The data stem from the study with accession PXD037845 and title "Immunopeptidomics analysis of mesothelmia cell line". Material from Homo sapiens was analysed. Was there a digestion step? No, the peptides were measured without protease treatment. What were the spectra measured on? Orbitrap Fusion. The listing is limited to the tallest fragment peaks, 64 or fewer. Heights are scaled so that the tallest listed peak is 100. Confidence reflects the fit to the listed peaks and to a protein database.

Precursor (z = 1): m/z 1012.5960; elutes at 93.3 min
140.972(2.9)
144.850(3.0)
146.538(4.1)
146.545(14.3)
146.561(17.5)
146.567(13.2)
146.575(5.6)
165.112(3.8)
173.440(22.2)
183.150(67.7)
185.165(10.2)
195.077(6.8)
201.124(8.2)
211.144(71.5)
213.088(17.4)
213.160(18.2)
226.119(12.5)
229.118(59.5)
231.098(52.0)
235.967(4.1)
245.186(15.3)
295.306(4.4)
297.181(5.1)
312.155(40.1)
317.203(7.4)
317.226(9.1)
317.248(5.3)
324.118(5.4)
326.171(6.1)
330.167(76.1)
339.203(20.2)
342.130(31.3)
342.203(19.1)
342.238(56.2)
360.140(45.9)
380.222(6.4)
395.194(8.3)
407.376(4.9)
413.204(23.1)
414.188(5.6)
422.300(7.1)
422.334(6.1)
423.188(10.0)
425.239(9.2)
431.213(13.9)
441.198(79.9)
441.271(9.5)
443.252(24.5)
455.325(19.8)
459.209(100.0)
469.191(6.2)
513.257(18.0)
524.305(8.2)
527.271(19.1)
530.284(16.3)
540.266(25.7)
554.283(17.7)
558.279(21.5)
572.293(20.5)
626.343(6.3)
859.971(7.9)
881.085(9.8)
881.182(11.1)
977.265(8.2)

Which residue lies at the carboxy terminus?
Leucine or isoleucine (L/I).

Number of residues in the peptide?
It contains 9 residues.

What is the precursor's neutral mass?
Multiplying (m/z − 1.00728) by 1 gives a neutral mass of 1011.589 Da.

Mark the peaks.
201.124	a2
229.118	b2
245.186	y2
330.167	b3
342.130	internal ETE-18
342.203	internal EVL
342.238	y3
360.140	internal ETE
431.213	a4
441.198	b4-18
443.252	internal TEVL
455.325	y4
459.209	b4
530.284	a5
540.266	b5-18
558.279	b5

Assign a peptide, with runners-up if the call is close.
VETEVLPLI
Probability correct: 0.99
Next best: none found

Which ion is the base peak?
The identity of the m/z 459.209 peak is b4: the first 4 residues (VETE), charge 1+.

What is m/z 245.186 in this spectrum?
The ion at m/z 245.186 is y2, corresponding to the last 2 residues (LI), charge 1+.